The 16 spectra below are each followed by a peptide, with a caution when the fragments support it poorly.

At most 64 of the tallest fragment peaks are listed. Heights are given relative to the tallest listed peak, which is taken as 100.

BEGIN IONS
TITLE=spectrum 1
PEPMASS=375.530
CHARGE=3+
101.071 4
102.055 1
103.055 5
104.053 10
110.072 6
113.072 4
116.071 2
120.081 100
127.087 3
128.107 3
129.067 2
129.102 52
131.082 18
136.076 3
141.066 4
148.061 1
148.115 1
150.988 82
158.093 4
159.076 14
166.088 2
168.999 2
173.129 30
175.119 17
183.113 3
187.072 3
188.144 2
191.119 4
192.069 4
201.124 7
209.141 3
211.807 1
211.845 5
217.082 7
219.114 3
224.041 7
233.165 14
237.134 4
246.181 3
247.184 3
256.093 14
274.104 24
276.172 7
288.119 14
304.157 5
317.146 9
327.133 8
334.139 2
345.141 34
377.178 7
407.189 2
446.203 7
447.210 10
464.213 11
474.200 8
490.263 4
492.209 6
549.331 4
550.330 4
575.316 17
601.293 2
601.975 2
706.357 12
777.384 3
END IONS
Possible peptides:
1. FISAMKE(+14.02)ER (50%)
2. FISAMKEE(+14.02)R (5%)
The fragments leave the site open.
Measured neutral mass: 1123.568 Da
Interpreted peaks, taking the likeliest candidate: 102.06 is Imm-E | 104.05 is Imm-M | 120.08 is Imm-F | 158.09 is y1-NH3+ | 175.12 is y1+ | 233.17 is a2+ | 304.16 is y2+ | 575.32 is y4+ | 706.36 is y5+ | 777.38 is y6+

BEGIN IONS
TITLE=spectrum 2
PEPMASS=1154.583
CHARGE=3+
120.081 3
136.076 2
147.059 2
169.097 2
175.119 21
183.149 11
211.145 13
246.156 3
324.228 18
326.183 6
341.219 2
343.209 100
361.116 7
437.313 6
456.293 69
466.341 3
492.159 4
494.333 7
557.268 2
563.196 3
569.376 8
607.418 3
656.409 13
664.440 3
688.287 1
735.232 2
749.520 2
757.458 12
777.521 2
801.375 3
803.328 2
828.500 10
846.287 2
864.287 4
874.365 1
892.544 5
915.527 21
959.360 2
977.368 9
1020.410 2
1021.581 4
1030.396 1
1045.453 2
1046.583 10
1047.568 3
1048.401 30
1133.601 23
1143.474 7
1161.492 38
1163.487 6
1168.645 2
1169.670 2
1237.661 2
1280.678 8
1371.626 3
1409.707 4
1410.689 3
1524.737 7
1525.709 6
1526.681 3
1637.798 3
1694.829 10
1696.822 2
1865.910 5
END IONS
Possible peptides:
1. C[+71.0371]GEMAGDEIAIPILLGLGLDEFSMSATSILPAR (90%)
Measured neutral mass: 3460.727 Da
Interpreted peaks: 120.08 is Imm-F | 147.06 is a1+ | 169.10 is internal PA | 175.12 is y1+ | 183.15 is internal IP-CO | 211.15 is internal IP | 246.16 is y2+ | 324.23 is internal IPI | 326.18 is y3-NH3+ | 341.22 is internal LGLG | 343.21 is y3+ | 361.12 is b3+ | 437.31 is internal IPIL | 456.29 is y4+ | 492.16 is b4+ | 494.33 is internal PILLG | 563.20 is b5+ | 569.38 is y5+ | 607.42 is internal PILLGL | 656.41 is y6+ | 757.46 is y7+ | 828.50 is y8+ | 864.29 is b8+ | 915.53 is y9+ | 959.36 is b9-H2O+ | 977.37 is b9+ | 1020.41 is a10+ | 1030.40 is b10-H2O+ | 1048.40 is b10+ | 1133.60 is y11+ | 1143.47 is b11-H2O+ | 1161.49 is b11+ | 1280.68 is y12+ | 1371.63 is b13+ | 1409.71 is y13+ | 1524.74 is y14+ | 1694.83 is y16+

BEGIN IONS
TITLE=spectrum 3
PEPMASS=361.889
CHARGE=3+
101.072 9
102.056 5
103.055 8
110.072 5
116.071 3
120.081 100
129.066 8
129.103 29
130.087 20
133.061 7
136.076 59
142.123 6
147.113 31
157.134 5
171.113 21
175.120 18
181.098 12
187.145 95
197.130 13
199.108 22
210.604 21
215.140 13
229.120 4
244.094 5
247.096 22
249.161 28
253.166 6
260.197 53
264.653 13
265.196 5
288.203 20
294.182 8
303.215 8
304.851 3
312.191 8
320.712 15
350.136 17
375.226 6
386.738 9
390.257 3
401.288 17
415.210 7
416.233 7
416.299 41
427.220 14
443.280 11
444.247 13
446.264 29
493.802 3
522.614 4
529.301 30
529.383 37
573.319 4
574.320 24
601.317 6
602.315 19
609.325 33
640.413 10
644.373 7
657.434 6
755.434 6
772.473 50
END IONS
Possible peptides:
1. PTIN(+0.98)QLIRK (98%)
Mods: deamidation on N4 | Bond coverage: 8 of 8 | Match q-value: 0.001 | Measured neutral mass: 1082.645 Da
Interpreted peaks: 101.07 is Imm-Q | 129.10 is y1-H2O+ | 130.09 is y1-NH3+ | 147.11 is y1+ | 171.11 is a2+ | 181.10 is b2-H2O+ | 199.11 is b2+ | 265.20 is y4++ | 294.18 is b3-H2O+ | 303.22 is y2+ | 312.19 is b3+ | 320.71 is y5-NH3++ | 386.74 is y6++ | 416.30 is y3+ | 427.22 is b4+ | 443.28 is y7++ | 493.80 is y8++ | 529.38 is y4+ | 640.41 is y5-NH3+ | 772.47 is y6+

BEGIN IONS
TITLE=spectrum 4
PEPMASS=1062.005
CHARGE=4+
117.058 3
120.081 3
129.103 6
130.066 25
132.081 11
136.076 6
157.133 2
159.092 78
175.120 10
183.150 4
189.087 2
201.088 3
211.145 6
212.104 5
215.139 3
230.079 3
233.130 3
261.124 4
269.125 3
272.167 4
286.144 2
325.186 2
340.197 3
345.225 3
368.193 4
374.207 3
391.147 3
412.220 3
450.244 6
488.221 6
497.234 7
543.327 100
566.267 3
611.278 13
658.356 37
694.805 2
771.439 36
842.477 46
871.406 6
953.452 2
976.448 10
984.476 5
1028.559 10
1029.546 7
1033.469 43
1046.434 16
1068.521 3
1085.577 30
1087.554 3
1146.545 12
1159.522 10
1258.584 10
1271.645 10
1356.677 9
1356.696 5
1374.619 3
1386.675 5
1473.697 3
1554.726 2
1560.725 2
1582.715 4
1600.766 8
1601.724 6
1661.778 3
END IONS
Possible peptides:
1. SDVKNDNTGDIVN(+0.98)GGLPNGVENPYITSSDWGWAIDPTGLR (75%)
2. SDVKNDNTGDIVNGGLPN(+0.98)GVENPYITSSDWGWAIDPTGLR (5%)
The fragments leave the site open.
Measured neutral mass: 4243.991 Da
Interpreted peaks, taking the likeliest candidate: 136.08 is Imm-Y | 159.09 is Imm-W | 175.12 is y1+ | 183.15 is internal LP-CO | 189.09 is internal TS | 211.15 is internal LP | 212.10 is internal PN | 215.14 is internal IT | 230.08 is internal ND | 233.13 is internal PY-CO | 261.12 is internal PY | 269.13 is internal PNG | 272.17 is y5++ | 325.19 is internal LPN | 345.23 is y3+ | 368.19 is internal PNGV | 374.21 is internal PYI | 391.15 is internal TSSD | 412.22 is b4-H2O+ | 497.23 is internal PNGVE | 543.33 is y5+ | 611.28 is internal PNGVEN | 658.36 is y6+ | 771.44 is y7+ | 842.48 is y8+ | 984.48 is b20++ | 1028.56 is y9+ | 1046.43 is b10+ | 1085.58 is y10+ | 1159.52 is b11+ | 1258.58 is b12+ | 1271.65 is y11+ | 1386.68 is y12+ | 1473.70 is y13+ | 1560.73 is y14+ | 1582.72 is b16-H2O+ | 1600.77 is b16+ | 1661.78 is y15+

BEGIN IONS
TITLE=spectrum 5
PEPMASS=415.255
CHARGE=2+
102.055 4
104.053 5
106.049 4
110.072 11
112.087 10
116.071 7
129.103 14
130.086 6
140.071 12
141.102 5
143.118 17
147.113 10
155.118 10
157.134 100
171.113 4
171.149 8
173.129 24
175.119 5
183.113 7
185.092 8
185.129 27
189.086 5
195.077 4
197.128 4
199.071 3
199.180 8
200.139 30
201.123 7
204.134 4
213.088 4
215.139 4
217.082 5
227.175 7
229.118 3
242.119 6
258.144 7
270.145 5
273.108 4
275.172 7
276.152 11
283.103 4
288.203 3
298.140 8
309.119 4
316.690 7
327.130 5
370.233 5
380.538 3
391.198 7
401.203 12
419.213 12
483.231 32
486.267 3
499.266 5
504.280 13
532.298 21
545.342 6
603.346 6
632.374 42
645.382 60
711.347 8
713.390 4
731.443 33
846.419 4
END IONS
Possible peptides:
1. AILLE(+14.02)EK (90%)
Mods: methylation on E5 | Bond coverage: 5 of 6 | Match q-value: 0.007 | Measured neutral mass: 828.495 Da
Interpreted peaks: 102.06 is Imm-E | 129.10 is y1-H2O+ | 130.09 is y1-NH3+ | 147.11 is y1+ | 157.13 is a2+ | 185.13 is b2+ | 258.14 is y2-H2O+ | 276.15 is y2+ | 370.23 is internal LLE(+14.02) | 401.20 is y3-H2O+ | 419.21 is y3+ | 532.30 is y4+ | 645.38 is y5+

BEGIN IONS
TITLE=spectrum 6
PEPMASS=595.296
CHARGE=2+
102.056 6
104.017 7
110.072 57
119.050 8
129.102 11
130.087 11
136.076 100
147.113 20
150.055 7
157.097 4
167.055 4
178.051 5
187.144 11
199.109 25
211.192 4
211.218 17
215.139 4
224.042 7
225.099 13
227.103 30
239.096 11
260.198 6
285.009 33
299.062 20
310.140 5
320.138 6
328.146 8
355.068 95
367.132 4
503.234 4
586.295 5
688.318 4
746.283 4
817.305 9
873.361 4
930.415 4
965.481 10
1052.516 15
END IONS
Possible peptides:
1. HSE(+14.02)YGNDLLK (55%)
2. HSEYGND(+14.02)LLK (30%)
The fragments leave the site open.
Measured neutral mass: 1188.577 Da
Interpreted peaks, taking the likeliest candidate: 110.07 is Imm-H | 129.10 is y1-H2O+ | 130.09 is y1-NH3+ | 136.08 is Imm-Y | 147.11 is y1+ | 225.10 is b2+ | 260.20 is y2+ | 586.30 is precursor-H2O++ | 817.31 is b7+ | 965.48 is y8+ | 1052.52 is y9+

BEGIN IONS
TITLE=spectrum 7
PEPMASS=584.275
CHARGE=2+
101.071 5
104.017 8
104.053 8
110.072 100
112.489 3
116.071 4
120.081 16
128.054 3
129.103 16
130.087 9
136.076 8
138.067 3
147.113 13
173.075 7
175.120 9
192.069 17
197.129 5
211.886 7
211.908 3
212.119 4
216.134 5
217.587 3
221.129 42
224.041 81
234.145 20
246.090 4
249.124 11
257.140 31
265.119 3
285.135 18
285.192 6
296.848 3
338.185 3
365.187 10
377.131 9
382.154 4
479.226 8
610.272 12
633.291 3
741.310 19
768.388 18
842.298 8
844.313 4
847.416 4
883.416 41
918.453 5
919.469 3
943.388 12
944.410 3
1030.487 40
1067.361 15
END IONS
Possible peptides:
1. HFDE(+14.02)STVYR (85%)
Mods: methylation on E4 | Bond coverage: 5 of 8 | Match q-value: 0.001 | Measured neutral mass: 1166.535 Da
Interpreted peaks: 110.07 is Imm-H | 120.08 is Imm-F | 136.08 is Imm-Y | 175.12 is y1+ | 257.14 is a2+ | 285.14 is b2+ | 338.19 is y2+ | 382.15 is b3-H2O+ | 768.39 is y6+ | 883.42 is y7+ | 1030.49 is y8+

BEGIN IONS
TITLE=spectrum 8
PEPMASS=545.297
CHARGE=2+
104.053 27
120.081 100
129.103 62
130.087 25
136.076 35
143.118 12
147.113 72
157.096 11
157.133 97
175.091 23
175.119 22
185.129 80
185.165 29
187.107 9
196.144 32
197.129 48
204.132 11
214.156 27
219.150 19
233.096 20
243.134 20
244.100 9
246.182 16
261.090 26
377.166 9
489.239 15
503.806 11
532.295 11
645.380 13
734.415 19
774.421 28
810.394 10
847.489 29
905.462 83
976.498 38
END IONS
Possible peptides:
1. IAMEIE(+14.02)ELK (45%)
2. IAMEIEE(+14.02)LK (45%)
The fragments leave the site open.
Measured neutral mass: 1088.579 Da
Interpreted peaks, taking the likeliest candidate: 104.05 is Imm-M | 129.10 is y1-H2O+ | 130.09 is y1-NH3+ | 147.11 is y1+ | 157.13 is a2+ | 185.13 is b2+ | 233.10 is internal ME-CO | 243.13 is internal EI | 261.09 is internal ME | 532.30 is y4+ | 645.38 is y5+ | 774.42 is y6+ | 905.46 is y7+ | 976.50 is y8+

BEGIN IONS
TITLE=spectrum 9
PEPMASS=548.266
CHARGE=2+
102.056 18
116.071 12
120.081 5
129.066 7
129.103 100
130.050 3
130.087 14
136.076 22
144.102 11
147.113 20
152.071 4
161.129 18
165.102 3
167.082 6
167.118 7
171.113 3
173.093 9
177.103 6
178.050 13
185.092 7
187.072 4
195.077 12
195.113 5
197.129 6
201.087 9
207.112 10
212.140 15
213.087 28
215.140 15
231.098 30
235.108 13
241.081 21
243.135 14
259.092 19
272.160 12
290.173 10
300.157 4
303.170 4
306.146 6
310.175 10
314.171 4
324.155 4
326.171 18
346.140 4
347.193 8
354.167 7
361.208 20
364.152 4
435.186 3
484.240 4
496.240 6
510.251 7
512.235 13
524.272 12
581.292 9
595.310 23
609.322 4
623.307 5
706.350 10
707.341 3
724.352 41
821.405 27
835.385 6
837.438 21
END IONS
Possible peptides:
1. EEIEAYAE(+14.02)K (90%)
Mods: methylation on E8 | Bond coverage: 7 of 8 | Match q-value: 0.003 | Measured neutral mass: 1094.517 Da
Interpreted peaks: 102.06 is a1+ | 129.10 is y1-H2O+ | 130.09 is y1-NH3+ | 136.08 is Imm-Y | 147.11 is y1+ | 231.10 is a2+ | 241.08 is b2-H2O+ | 259.09 is b2+ | 272.16 is y2-H2O+ | 290.17 is y2+ | 306.15 is internal AYA | 314.17 is internal IEA | 346.14 is internal EAY-H2O | 354.17 is b3-H2O+ | 361.21 is y3+ | 364.15 is internal EAY | 435.19 is internal EAYA | 524.27 is y4+ | 595.31 is y5+ | 724.35 is y6+ | 837.44 is y7+

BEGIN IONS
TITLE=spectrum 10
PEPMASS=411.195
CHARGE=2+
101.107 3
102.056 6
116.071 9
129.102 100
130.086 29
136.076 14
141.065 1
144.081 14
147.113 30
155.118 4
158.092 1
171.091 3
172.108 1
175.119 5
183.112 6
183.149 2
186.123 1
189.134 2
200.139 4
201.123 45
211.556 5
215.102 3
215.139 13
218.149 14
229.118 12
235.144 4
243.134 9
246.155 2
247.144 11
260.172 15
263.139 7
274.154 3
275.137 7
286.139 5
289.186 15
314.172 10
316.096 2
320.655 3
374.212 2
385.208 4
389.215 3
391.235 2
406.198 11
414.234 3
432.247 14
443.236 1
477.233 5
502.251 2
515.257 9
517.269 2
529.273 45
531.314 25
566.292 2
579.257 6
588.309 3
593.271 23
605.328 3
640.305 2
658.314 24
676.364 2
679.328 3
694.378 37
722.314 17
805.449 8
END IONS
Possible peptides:
1. VEGM(+15.99)E(+14.02)AR (70%)
2. VEGM(+15.99)EAR(+14.02) (5%)
The fragments leave the site open.
Measured neutral mass: 820.375 Da
Interpreted peaks, taking the likeliest candidate: 102.06 is Imm-E | 158.09 is y1-NH3+ | 175.12 is y1+ | 201.12 is a2+ | 229.12 is b2+ | 246.16 is y2+ | 286.14 is b3+ | 389.22 is y3+ | 529.27 is y5-CH4SO+ | 593.27 is y5+ | 658.31 is y6-CH4SO+ | 722.31 is y6+

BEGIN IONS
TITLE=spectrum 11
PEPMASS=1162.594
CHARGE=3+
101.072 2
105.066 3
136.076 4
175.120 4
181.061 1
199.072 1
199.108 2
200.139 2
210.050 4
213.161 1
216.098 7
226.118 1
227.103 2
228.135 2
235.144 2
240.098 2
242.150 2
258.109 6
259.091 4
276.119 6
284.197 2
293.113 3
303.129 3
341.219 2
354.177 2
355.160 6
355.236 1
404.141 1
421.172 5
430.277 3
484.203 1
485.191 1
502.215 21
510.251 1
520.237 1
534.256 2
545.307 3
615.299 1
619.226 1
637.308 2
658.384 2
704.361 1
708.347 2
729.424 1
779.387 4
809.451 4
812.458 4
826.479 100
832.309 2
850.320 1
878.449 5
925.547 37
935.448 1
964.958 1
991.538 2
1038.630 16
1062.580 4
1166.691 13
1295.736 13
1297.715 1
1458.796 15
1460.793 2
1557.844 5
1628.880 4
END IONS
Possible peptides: no peptide assigned
Measured neutral mass: 3484.760 Da

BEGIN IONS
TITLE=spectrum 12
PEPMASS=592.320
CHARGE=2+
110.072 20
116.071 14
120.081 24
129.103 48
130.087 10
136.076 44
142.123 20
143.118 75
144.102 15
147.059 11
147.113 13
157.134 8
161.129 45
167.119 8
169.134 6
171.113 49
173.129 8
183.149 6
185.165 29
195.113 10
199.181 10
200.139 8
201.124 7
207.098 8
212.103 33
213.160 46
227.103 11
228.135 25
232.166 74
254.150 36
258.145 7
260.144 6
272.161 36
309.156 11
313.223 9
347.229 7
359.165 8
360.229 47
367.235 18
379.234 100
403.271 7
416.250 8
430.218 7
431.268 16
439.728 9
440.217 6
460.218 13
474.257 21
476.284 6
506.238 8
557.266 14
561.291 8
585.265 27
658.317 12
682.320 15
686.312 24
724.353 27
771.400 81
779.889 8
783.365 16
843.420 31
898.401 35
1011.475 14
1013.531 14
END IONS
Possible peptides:
1. GLGISE(+14.02)DLHTK (25%)
2. GLGISED(+14.02)LHTK (10%)
The fragments leave the site open.
Measured neutral mass: 1182.625 Da
Interpreted peaks, taking the likeliest candidate: 110.07 is Imm-H | 129.10 is y1-H2O+ | 130.09 is y1-NH3+ | 143.12 is a2+ | 147.11 is y1+ | 171.11 is b2+ | 200.14 is a3+ | 228.14 is b3+ | 843.42 is y7+ | 1013.53 is y9+

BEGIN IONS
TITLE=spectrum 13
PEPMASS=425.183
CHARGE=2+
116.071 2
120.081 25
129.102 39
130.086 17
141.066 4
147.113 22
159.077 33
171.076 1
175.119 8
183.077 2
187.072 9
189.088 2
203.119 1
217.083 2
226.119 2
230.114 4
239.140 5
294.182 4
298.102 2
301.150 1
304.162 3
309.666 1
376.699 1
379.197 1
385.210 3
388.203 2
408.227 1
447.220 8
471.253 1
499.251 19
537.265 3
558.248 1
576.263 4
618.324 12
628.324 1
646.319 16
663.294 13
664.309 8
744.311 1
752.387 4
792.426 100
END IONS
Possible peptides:
1. DASEE(+14.02)ER (50%)
2. DASEEE(+14.02)R (25%)
The fragments leave the site open.
Measured neutral mass: 848.351 Da
Interpreted peaks, taking the likeliest candidate: 159.08 is a2+ | 175.12 is y1+ | 187.07 is b2+ | 304.16 is y2+ | 447.22 is y3+ | 558.25 is y4-H2O+ | 576.26 is y4+ | 663.29 is y5+

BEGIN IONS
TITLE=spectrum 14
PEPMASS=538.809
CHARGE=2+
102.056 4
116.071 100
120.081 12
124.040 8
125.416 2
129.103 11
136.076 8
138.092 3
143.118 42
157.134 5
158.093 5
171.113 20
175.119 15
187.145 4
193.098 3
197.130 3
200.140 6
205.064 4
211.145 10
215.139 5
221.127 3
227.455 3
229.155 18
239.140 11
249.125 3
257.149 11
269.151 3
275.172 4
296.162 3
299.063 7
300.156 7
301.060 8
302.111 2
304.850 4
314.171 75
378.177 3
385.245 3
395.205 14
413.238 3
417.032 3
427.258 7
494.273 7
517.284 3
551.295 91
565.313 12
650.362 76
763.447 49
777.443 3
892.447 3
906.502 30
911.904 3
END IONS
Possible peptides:
1. GLE(+14.02)LVGVGYR (90%)
Mods: methylation on E3 | Bond coverage: 7 of 9 | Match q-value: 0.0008 | Measured neutral mass: 1075.603 Da
Interpreted peaks: 136.08 is Imm-Y | 143.12 is a2+ | 158.09 is y1-NH3+ | 171.11 is b2+ | 175.12 is y1+ | 229.16 is internal LE(+14.02)-CO | 239.14 is internal LE(+14.02)-H2O | 257.15 is internal LE(+14.02) | 296.16 is b3-H2O+ | 314.17 is b3+ | 378.18 is y3-NH3+ | 395.21 is y3+ | 413.24 is internal E(+14.02)LVG | 427.26 is b4+ | 494.27 is y4+ | 551.30 is y5+ | 650.36 is y6+ | 763.45 is y7+ | 906.50 is y8+

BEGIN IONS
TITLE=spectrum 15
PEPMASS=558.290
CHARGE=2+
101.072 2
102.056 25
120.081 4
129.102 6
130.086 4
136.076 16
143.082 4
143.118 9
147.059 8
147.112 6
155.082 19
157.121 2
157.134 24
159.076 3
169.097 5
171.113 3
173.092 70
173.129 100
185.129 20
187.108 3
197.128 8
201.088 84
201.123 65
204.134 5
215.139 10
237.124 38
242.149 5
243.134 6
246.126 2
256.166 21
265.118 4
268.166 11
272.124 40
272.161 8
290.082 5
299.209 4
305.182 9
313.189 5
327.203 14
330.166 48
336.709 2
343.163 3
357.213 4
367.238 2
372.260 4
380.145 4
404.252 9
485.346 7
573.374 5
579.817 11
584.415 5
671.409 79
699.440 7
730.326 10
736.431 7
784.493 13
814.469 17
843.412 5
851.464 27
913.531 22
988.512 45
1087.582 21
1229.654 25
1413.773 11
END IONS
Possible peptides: no peptide assigned
Measured neutral mass: 1114.565 Da

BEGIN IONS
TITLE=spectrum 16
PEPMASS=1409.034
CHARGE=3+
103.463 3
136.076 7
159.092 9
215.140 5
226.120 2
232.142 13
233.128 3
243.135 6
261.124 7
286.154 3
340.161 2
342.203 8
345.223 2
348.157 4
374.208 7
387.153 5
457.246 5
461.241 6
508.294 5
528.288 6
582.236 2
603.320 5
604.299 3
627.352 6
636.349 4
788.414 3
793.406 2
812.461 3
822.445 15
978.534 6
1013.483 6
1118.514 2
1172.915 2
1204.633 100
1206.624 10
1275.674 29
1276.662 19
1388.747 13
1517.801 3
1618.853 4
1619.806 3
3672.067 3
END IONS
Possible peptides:
1. EIVWVQEEPQNM(+15.99)GAWGYISPYLTEIAPEGVSVQYIGR (55%)
2. EIVWVQEEPQNMGAW(+15.99)GYISPYLTEIAPEGVSVQYIGR (30%)
The fragments leave the site open.
Measured neutral mass: 4224.080 Da
Interpreted peaks, taking the likeliest candidate: 136.08 is Imm-Y | 159.09 is Imm-W | 215.14 is a2+ | 226.12 is internal PQ | 232.14 is y2+ | 233.13 is internal PY-CO | 243.14 is b2+ | 261.12 is internal PY | 286.15 is internal VW | 340.16 is internal PQN | 342.20 is b3+ | 345.22 is y3+ | 348.16 is internal SPY | 374.21 is internal PYL | 387.15 is internal QEE | 461.24 is internal YISP | 508.29 is y4+ | 528.29 is b4+ | 604.30 is internal PYLTE | 627.35 is b5+ | 636.35 is y5+ | 822.45 is y7+ | 978.53 is y9+ | 1013.48 is b8+ | 1204.63 is y11+ | 1206.62 is y22++ | 1275.67 is y12+ | 1388.75 is y13+ | 1517.80 is y14+ | 1618.85 is y15+

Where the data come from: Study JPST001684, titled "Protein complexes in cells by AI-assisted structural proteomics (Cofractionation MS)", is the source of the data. Sampled organism(s): Bacillus subtilis subsp. subtilis str. 168. The proteins were cleaved with trypsin. Analysis was carried out on Q Exactive.